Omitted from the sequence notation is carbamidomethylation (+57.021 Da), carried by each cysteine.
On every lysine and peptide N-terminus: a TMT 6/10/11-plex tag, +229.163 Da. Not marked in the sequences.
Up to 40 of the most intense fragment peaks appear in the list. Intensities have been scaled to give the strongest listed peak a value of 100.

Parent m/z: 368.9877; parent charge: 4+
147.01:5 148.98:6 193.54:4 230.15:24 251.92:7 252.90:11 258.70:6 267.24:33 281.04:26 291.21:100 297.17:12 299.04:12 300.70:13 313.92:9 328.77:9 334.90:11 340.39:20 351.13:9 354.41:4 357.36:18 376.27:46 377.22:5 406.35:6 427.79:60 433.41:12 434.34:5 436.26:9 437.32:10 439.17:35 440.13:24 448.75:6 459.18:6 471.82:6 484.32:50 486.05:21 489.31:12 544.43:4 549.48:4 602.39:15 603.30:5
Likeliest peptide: RVDRDILK - 95%
PTMs: only the fixed ones | Elemental formula: C59[13C]8H119N17[15N]2O17 | Calculated mass: 1471.9240 Da | Precursor mass error: -1.6 ppm | Share of listed intensity explained: 34% | Cleavages seen: 6 of 7 | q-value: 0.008 | Protein match: Lamina-associated polypeptide 2, isoforms beta/delta/epsilon/gamma (Tmpo, Q61029) | Residues: 338-345
Peak identities: [(252.90, "b4+++"), (291.21, "b5+++"), (300.70, "b3++"), (376.27, "y1"), (377.22, "y1 isotope"), (436.26, "b5++"), (437.32, "y5++"), (489.31, "y2"), (544.43, "y7++"), (549.48, "b7++"), (602.39, "y3"), (603.30, "y3 isotope")]

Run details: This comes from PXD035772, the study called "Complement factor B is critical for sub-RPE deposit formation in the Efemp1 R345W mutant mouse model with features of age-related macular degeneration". Derived from Mus musculus. The digestion used trypsin. Run on Orbitrap Fusion Lumos, fragmented with CID. The fragment scans are low resolution (about ±0.5 m/z).